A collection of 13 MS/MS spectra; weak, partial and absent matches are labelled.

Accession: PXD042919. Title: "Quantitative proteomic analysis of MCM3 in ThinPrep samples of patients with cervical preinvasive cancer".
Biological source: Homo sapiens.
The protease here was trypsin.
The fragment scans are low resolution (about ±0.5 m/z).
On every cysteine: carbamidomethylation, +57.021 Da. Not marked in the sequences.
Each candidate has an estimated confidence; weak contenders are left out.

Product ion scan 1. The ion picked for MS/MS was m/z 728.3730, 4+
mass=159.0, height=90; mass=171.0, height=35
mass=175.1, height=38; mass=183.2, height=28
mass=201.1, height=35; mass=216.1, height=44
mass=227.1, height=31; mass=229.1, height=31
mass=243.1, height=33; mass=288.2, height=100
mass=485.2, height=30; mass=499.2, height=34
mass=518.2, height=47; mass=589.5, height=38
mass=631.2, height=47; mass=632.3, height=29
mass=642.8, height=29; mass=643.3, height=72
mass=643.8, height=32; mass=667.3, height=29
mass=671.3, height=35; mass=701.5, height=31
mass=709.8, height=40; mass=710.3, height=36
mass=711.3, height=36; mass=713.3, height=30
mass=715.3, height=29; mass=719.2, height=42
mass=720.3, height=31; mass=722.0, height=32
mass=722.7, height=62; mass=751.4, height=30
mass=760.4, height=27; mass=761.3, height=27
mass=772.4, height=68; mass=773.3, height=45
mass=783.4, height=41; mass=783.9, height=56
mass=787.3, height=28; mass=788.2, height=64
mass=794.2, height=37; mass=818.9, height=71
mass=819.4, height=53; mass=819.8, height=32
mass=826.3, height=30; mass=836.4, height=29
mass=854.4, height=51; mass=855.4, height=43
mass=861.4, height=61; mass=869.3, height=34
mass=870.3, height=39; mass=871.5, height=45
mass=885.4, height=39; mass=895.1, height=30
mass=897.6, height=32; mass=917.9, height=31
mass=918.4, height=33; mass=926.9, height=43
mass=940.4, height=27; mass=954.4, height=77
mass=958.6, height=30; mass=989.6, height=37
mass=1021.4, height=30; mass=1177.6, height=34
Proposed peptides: {"SAELNKEVSTNTAM[+15.9949]IQTSKTEITELR": "99%"}
Formula: C120H208N34O47S
Share of listed intensity explained: 35%
Backbone bonds with an ion: 17 of 25
Annotated peaks: {"y2": 288.2, "b2": 159.0, "b6": 643.3, "y14(2+)": 818.9, "b7": 772.4, "y7": 861.4, "y13(2+)": 783.9, "y4": 518.2, "y5": 631.2, "b8": 871.5, "y16(2+)": 926.9, "y1": 175.1, "y8": 989.6, "y10": 1177.6, "b17(2+)": 917.9, "b9": 958.6, "b9-H2O": 940.4, "y6": 760.4}

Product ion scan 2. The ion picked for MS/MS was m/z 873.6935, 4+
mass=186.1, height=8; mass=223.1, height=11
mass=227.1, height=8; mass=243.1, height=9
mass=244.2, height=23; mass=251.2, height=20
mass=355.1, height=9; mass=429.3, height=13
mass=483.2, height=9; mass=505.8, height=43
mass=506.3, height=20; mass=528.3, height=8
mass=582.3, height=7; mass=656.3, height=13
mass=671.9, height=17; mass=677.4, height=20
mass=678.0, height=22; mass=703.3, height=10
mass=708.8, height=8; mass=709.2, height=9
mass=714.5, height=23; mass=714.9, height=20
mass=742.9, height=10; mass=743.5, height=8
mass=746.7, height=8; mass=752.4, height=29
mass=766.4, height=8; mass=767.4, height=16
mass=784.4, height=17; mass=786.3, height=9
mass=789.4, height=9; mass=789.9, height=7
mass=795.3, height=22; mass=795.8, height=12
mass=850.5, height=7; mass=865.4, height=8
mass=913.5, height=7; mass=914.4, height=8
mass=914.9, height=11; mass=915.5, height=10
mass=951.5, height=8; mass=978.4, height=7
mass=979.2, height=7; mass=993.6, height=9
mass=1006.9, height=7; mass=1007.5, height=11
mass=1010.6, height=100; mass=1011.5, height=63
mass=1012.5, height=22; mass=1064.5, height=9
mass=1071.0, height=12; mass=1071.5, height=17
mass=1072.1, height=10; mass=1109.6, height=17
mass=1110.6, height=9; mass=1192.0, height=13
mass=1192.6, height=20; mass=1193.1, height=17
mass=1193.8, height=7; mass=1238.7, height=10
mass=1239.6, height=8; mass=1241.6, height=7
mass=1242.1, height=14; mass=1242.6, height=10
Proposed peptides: {"HLEEQEGQLKHLEQQQGQLEVPEQQVGQPK": "99%"}
Formula: C149H239N45O52
Share of listed intensity explained: 56%
Backbone bonds with an ion: 20 of 29
Annotated peaks: {"y9": 1010.6, "y9 iso1": 1011.5, "y9(2+)": 505.8, "y2": 244.2, "b10": 1192.6, "b2": 251.2, "y10": 1109.6, "b17(3+)": 671.9, "b18(2+)": 1071.5, "y7": 784.4, "y7-NH3 or y20(3+)": 767.4, "y6": 656.3, "y4": 429.3, "b20(2+)": 1192.0, "a2": 223.1, "b17(2+)": 1007.5, "y11": 1238.7, "y10 iso1": 1110.6, "y9-NH3": 993.6, "b13(2+)": 786.3, "b9": 1064.5, "y11 iso1": 1239.6, "b6": 766.4, "y2-NH3": 227.1, "b15(2+)": 914.4, "b8": 951.5, "y5": 528.3, "b21(2+)": 1241.6, "b14(2+)": 850.5, "y8": 913.5, "b16(2+)": 978.4}

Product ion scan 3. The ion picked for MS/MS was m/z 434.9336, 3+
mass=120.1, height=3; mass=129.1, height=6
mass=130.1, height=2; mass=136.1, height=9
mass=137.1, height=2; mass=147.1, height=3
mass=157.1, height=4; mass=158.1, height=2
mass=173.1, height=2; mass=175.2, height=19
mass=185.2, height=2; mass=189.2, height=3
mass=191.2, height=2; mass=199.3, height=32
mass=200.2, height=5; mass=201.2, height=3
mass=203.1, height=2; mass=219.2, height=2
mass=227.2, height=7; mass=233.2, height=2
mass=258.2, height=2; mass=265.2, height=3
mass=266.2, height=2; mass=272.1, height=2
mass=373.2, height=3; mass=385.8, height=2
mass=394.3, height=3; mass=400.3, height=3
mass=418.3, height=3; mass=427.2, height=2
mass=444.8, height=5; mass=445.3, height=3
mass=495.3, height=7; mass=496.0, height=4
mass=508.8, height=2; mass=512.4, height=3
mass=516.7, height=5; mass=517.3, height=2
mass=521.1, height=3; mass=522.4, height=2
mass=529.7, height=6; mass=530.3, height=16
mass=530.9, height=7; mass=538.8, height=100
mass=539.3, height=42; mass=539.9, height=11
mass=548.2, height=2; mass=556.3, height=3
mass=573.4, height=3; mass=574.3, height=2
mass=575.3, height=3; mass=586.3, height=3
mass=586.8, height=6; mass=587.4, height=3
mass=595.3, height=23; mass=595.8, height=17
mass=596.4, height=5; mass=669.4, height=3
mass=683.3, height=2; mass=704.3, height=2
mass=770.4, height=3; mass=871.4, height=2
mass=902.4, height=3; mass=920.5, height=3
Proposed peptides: {"IISTTTLNKRR": "99%"}
Formula: C55H103N19O17
Share of listed intensity explained: 47%
Backbone bonds with an ion: 6 of 10
Annotated peaks: {"y9(2+)": 538.8, "a2": 199.3, "y10(2+)": 595.3, "y1": 175.2, "y9-H2O(2+) or y9-NH3(2+)": 530.3, "b2": 227.2, "y7(2+)": 444.8, "y4": 573.4, "y6(2+)": 394.3}

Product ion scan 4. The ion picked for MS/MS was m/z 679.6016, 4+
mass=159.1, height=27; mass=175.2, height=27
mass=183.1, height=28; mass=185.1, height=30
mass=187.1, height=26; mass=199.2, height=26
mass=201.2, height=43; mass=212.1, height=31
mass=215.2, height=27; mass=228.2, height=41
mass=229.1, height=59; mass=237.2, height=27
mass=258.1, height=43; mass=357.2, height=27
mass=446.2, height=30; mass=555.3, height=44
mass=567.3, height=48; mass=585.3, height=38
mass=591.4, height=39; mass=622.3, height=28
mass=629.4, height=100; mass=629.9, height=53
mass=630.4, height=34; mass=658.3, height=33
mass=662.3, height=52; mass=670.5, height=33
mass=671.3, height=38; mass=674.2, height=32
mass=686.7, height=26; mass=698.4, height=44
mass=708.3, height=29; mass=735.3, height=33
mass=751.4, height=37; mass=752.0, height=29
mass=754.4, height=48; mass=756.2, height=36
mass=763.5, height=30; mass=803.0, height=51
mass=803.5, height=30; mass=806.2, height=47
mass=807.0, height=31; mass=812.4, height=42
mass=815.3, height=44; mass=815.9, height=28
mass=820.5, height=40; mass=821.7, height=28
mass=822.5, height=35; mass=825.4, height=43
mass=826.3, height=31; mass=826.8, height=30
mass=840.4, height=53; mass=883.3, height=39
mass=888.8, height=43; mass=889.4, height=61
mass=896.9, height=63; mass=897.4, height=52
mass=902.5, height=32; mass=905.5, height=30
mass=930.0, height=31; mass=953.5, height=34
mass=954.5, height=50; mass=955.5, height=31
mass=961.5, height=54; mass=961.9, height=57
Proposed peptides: {"EVVQEILQFQEDPQTKEEVASLR": "99%"}
Formula: C118H191N31O42
Share of listed intensity explained: 24%
Backbone bonds with an ion: 12 of 22
Annotated peaks: {"y11(2+)": 629.4, "y15(2+)": 889.4, "b2": 229.1, "y14(2+)": 815.3, "b6": 698.4, "a2": 201.2, "b5": 585.3, "y13(2+)": 751.4, "y6": 674.2, "y4": 446.2, "y7": 803.5, "y1": 175.2, "y3-H2O": 357.2, "y12(2+)": 686.7}

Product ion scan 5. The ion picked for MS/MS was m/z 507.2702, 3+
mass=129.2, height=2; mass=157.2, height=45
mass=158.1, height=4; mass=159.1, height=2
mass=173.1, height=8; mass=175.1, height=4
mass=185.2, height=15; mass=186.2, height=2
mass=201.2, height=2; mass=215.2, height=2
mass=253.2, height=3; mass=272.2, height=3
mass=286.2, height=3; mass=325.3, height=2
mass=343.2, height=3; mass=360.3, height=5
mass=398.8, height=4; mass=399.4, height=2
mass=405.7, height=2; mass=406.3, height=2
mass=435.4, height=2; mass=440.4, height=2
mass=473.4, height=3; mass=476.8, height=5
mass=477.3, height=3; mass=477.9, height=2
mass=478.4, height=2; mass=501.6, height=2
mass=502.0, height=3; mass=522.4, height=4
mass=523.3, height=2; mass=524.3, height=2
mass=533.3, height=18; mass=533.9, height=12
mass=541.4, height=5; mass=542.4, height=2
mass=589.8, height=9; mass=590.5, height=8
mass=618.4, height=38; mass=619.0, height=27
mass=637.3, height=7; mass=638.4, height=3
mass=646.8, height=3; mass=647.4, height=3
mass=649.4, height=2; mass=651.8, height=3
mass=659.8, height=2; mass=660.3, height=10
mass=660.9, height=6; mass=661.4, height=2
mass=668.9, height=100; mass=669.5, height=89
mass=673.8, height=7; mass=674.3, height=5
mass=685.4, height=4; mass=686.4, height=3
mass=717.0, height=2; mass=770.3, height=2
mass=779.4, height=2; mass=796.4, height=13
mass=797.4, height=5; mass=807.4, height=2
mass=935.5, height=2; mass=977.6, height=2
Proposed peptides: {"SLNRNQGLDSLFR": "99%"}
Formula: C64H106N22O21
Share of listed intensity explained: 16%
Backbone bonds with an ion: 7 of 12
Annotated peaks: {"y1-H2O": 157.2, "y11(2+)": 660.3, "a2": 173.1, "y5": 637.3, "y4": 522.4, "y1": 175.1, "y5 iso1": 638.4, "b7": 770.3, "y7": 807.4, "y8": 935.5, "y4 iso1": 523.3}

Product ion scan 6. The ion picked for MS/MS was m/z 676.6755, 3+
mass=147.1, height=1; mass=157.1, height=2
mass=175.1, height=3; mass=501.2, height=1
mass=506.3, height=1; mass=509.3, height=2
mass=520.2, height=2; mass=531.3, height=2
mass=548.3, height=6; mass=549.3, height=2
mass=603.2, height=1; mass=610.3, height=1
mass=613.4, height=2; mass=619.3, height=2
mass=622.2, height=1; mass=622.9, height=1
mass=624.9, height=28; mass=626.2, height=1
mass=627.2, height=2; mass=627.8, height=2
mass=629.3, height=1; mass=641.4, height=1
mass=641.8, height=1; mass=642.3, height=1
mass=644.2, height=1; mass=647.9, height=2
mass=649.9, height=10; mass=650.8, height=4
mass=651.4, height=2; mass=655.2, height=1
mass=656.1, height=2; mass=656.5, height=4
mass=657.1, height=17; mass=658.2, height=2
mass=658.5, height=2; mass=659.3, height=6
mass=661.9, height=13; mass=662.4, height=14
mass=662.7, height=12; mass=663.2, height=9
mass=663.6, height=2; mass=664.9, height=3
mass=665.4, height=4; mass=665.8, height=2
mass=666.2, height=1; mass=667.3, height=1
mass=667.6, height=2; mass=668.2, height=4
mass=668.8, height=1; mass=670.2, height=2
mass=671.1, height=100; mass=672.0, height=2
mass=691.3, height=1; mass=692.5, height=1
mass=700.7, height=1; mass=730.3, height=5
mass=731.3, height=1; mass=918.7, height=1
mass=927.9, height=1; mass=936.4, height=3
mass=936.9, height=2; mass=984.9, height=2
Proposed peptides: {"RNQTTEMRPERQPQTR": "90%"}
Formula: C80H138N32O28S
Share of listed intensity explained: 50%
Backbone bonds with an ion: 4 of 15
Annotated peaks: {"p-H2O(3+)": 671.1, "y15(3+)": 624.9, "y10(2+)": 649.9, "b6": 730.3, "y1": 175.1, "y15(2+)": 936.4, "y1-H2O": 157.1, "b8(2+)": 509.3, "b6 iso1": 731.3}

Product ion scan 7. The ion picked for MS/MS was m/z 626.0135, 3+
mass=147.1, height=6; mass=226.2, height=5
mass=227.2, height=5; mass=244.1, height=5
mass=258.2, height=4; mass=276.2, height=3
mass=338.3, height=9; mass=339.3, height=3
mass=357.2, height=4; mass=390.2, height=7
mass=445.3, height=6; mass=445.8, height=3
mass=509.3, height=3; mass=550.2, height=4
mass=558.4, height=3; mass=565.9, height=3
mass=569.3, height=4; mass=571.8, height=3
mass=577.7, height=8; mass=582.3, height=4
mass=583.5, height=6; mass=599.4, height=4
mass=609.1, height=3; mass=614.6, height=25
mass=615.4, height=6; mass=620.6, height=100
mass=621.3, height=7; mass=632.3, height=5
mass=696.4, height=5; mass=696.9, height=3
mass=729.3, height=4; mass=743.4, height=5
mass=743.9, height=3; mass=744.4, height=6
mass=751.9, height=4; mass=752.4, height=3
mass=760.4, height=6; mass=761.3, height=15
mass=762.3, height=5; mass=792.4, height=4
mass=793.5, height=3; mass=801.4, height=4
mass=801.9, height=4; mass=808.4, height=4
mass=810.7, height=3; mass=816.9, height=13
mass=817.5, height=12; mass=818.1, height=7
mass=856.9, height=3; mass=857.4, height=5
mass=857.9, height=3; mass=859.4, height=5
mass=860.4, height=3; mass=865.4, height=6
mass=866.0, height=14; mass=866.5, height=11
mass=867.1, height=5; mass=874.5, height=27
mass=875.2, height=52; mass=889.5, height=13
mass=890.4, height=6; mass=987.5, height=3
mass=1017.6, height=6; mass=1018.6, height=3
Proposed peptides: {"LCVLLM[+15.9949]GAAWVLCLLK": "55%", "DLKPENILLDRDGHIK": "5%"}
Annotated peaks (top candidate): {"b8": 874.5, "b15(2+)": 866.0, "y1": 147.1, "b5": 599.4, "y10(2+)": 565.9}

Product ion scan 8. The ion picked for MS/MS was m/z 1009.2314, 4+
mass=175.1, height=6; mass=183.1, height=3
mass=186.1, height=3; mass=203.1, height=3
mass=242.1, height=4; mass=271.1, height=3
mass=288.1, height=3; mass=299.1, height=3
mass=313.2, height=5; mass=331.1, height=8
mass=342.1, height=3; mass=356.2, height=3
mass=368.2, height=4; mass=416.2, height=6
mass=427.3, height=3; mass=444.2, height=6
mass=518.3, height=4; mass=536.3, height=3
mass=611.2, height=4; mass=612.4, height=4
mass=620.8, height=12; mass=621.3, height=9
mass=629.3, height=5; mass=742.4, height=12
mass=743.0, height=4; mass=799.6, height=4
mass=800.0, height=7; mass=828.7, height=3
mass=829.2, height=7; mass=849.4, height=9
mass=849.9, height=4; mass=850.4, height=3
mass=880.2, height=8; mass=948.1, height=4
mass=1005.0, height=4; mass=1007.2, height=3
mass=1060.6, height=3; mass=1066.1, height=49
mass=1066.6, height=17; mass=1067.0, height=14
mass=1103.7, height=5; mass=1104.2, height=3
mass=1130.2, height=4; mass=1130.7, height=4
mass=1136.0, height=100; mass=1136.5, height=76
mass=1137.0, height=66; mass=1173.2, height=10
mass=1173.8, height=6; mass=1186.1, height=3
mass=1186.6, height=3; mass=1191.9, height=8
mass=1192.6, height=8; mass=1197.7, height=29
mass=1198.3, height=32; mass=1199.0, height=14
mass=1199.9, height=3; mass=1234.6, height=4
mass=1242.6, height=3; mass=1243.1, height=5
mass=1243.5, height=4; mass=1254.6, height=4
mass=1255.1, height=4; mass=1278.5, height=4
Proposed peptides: {"AMAGLGQPLPQEELDAMIREADVDQDGRVNYEEFAR": "90%"}
Formula: C171H269N49O60S2
Share of listed intensity explained: 38%
Backbone bonds with an ion: 9 of 35
Annotated peaks: {"y29(3+)": 1136.0, "y27(3+)": 1066.1, "y31(3+)": 1197.7, "y10(2+)": 620.8, "y12(2+)": 742.4, "y14(2+)": 849.4, "y31-H2O(3+) or y31-NH3(3+)": 1191.9, "b4": 331.1, "b5": 444.2, "b7": 629.3, "b4-H2O": 313.2, "b7-H2O": 611.2, "b2": 203.1, "y21(2+)": 1242.6}

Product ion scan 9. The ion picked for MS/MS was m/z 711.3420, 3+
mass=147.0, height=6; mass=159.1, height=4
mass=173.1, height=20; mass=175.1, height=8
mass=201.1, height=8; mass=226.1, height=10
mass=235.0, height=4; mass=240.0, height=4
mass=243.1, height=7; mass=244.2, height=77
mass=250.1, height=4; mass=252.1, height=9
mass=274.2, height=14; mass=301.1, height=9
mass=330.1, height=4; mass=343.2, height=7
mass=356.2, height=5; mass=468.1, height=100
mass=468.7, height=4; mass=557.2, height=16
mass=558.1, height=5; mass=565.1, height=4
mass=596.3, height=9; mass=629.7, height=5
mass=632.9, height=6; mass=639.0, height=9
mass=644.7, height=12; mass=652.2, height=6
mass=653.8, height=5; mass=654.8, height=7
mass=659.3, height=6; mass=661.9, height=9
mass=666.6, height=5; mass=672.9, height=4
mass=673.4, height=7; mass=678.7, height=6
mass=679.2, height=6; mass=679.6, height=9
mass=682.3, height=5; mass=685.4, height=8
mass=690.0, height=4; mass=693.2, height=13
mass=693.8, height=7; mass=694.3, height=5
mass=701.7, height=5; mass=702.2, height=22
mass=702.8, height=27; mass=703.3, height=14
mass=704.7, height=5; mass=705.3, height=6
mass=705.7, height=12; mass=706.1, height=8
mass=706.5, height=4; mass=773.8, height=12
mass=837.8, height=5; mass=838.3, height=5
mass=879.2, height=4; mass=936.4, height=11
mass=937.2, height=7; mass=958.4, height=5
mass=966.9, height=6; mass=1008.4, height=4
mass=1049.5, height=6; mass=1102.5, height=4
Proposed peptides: {"SEKLEWAVDEEDTARPEK": "85%"}
Formula: C91H142N24O35
Share of listed intensity explained: 14%
Backbone bonds with an ion: 7 of 17
Annotated peaks: {"b3(2+)": 173.1, "p-H2O(3+)": 705.7, "y11(2+)": 644.7, "y13(2+)": 773.8, "y5(2+)": 301.1, "y1": 147.0, "y3-NH3": 356.2, "y16(2+)": 958.4, "y14(2+)": 837.8, "imm W": 159.1}

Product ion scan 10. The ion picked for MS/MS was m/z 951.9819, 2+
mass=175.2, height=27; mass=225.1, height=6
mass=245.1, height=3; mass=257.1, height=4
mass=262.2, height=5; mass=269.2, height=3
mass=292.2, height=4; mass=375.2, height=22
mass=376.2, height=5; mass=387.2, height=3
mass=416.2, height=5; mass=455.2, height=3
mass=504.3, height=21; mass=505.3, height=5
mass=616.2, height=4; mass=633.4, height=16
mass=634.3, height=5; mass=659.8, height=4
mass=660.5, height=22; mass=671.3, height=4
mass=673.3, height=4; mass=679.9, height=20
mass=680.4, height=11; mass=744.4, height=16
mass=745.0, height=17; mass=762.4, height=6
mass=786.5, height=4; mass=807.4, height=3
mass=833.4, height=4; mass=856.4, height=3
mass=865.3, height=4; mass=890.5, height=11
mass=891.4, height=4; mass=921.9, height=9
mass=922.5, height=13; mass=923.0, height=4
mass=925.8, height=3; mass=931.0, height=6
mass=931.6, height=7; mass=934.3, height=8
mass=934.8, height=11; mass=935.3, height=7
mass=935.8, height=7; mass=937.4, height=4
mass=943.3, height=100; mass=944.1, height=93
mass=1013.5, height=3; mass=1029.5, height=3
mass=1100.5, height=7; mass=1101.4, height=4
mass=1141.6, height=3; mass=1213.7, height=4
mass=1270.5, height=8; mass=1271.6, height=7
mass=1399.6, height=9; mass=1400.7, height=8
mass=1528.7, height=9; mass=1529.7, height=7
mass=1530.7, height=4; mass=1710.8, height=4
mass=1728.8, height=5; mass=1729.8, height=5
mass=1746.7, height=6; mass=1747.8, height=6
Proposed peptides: {"ASQEEQIARKEEELSR": "99%"}
Formula: C77H131N25O31
Share of listed intensity explained: 57%
Backbone bonds with an ion: 11 of 15
Annotated peaks: {"p-H2O(2+)": 943.3, "y1": 175.2, "y3": 375.2, "y4": 504.3, "y11(2+)": 679.9, "y5": 633.4, "y12(2+) or y6-H2O": 744.4, "y7": 890.5, "b13": 1528.7, "b12": 1399.6, "b12 iso1": 1400.7, "b11": 1270.5, "y9-NH3": 1100.5, "b13 iso1": 1529.7, "b11 iso1": 1271.6, "y6": 762.4, "b15": 1728.8, "y2": 262.2, "b15 iso1": 1729.8, "y5 iso1": 634.3, "y4 iso1": 505.3, "y3 iso1": 376.2, "b4": 416.2, "b15-H2O": 1710.8, "y10-NH3": 1213.7, "b6": 673.3, "b7": 786.5, "y7 iso1": 891.4, "y9-NH3 iso1": 1101.4, "y2-NH3": 245.1, "b10": 1141.6, "y8-NH3": 1029.5, "b9": 1013.5, "b3-H2O": 269.2}

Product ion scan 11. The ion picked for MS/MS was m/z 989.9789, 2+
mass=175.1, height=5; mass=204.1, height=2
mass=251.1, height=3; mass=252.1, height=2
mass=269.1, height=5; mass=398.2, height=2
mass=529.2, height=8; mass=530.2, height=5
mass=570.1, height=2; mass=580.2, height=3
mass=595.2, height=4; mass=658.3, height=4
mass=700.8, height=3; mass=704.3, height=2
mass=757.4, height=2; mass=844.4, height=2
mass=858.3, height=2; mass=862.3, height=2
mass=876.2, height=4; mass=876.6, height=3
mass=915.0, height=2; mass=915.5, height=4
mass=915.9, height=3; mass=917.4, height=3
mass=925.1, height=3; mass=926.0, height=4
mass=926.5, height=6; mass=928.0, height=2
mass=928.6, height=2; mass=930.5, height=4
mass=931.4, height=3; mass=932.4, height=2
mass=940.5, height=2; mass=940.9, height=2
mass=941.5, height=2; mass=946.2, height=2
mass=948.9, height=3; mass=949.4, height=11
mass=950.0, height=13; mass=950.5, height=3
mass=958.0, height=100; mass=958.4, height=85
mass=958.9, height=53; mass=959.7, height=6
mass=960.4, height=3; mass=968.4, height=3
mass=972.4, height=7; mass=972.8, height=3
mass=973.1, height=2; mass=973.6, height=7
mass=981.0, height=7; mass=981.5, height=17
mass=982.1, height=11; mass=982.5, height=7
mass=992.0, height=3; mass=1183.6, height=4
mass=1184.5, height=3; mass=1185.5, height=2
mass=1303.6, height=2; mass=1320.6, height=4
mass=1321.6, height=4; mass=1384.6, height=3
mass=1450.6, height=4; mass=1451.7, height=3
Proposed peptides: {"HLTSRHPEAEM[+15.9949]AQNSVR": "90%"}
Formula: C80H131N29O28S
Share of listed intensity explained: 24%
Backbone bonds with an ion: 4 of 16
Annotated peaks: {"b8": 958.4, "p-H2O(2+)": 981.0, "y1": 175.1, "b5": 595.2, "a8": 930.5, "b2": 251.1, "y12": 1384.6, "b8-NH3": 941.5}

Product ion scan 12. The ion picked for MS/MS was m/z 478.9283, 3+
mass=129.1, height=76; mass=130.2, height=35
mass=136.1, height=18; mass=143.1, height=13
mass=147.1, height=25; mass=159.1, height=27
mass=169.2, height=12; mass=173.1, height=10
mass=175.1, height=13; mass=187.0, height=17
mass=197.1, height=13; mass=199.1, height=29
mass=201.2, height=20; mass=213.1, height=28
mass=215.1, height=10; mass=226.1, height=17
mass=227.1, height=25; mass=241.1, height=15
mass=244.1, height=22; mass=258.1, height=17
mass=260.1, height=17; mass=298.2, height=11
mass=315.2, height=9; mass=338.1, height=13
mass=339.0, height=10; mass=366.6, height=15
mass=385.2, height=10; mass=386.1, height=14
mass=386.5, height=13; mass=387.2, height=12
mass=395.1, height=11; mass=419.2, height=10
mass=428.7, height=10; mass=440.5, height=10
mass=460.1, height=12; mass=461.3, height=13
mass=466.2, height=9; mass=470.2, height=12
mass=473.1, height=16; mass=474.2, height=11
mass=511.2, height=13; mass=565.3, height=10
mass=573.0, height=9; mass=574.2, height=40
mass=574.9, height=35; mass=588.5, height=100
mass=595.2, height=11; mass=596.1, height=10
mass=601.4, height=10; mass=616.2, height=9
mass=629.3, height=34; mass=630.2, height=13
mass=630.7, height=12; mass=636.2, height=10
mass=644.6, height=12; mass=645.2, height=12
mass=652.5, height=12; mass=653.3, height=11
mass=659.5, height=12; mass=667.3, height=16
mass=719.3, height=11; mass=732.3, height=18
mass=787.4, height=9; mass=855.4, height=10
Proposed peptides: {"GTESLSASESLILK": "99%"}
Formula: C61H107N15O24
Share of listed intensity explained: 28%
Backbone bonds with an ion: 4 of 13
Annotated peaks: {"b12(2+)": 588.5, "y1-H2O": 129.1, "y11(2+)": 574.2, "b2": 159.1, "y1": 147.1, "y2 or a3": 260.1, "p-H2O(3+)": 473.1, "b5-H2O": 470.2}

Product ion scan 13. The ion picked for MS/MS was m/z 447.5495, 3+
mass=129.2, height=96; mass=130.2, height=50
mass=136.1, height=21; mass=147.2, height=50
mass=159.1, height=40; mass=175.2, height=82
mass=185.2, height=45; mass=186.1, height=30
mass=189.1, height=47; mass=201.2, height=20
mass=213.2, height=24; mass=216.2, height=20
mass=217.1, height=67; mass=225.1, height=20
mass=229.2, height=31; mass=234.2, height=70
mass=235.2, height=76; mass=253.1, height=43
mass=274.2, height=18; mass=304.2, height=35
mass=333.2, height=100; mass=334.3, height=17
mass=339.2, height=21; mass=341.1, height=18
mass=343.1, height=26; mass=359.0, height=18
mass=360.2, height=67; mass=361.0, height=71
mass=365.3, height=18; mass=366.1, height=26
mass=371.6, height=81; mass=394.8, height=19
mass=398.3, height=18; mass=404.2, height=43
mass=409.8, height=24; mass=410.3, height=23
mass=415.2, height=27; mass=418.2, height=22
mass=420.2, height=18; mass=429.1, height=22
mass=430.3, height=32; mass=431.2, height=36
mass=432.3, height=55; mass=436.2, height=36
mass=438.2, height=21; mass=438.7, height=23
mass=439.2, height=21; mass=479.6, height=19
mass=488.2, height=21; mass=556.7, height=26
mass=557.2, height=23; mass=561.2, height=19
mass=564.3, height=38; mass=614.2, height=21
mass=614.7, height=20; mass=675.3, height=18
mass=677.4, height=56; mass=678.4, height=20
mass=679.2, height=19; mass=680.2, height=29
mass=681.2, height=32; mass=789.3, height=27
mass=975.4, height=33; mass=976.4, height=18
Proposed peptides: {"IDHWNNEKER": "99%"}
Formula: C57H85N19O19
Share of listed intensity explained: 26%
Backbone bonds with an ion: 9 of 9
Annotated peaks: {"y1": 175.2, "y8(3+)": 371.6, "y3": 432.3, "imm W": 159.1, "y2": 304.2, "y7": 975.4, "b2": 229.2, "y6": 789.3, "y3-NH3": 415.2, "y8(2+)": 556.7, "b3": 366.1, "y7(2+)": 488.2, "y9(2+)": 614.2, "a2": 201.2, "y4": 561.2, "y7 iso1": 976.4, "y5": 675.3}